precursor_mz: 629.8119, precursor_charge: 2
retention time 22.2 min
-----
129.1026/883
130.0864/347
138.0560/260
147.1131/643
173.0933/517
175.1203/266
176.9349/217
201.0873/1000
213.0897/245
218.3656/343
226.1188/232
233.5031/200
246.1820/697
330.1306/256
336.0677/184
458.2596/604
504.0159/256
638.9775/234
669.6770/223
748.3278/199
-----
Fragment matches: 129.1026 = y1-H2O, 130.0864 = y1-NH3, 147.1131 = y1, 173.0933 = a2, 201.0873 = b2, 213.0897 = internal PD, 246.1820 = y2, 330.1306 = b3, 458.2596 = y4
Suggested sequence: AEEVDKEPDVK
Chance of being right: 99%
Alternatives: none
Mods: none
Mass error: +0.3 ppm
Backbone bonds with an ion: 5 of 10
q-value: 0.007
Residues the ladder does not order: A1-E2, V4-E7, P8-D9

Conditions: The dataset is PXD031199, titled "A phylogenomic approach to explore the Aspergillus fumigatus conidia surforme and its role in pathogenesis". Recorded for this sample: material: conidial surface peptides (trypsin shaving); medium: potato dextrose agar. The protease here was trypsin. Which instrument? Q Exactive HF.